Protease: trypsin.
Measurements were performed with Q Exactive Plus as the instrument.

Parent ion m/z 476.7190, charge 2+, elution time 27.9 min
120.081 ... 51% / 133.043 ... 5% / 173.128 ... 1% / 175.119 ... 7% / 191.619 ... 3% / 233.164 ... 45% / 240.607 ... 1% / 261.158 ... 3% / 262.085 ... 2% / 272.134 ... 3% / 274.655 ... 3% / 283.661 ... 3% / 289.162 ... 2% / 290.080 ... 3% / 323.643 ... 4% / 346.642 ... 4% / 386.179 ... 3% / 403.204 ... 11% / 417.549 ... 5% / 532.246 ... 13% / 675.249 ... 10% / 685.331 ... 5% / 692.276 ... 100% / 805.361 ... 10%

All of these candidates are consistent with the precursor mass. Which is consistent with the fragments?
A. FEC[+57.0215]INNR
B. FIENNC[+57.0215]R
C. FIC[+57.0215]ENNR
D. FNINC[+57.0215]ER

Candidate C: FIC[+57.0215]ENNR.

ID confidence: near certain
Labelled peaks: y1 = 175.12, y2 = 289.16, y3 = 403.20, y4 = 532.25, y5 = 692.28, y5(2+) = 346.64, y6 = 805.36, b2 = 261.16, y2-NH3 = 272.13, y3-NH3 = 386.18, y5-NH3 = 675.25, a2 = 233.16, int(C[+57.0215]E-CO) = 262.09, int(C[+57.0215]E) = 290.08, imm(F) = 120.08, imm(C(cam)) = 133.04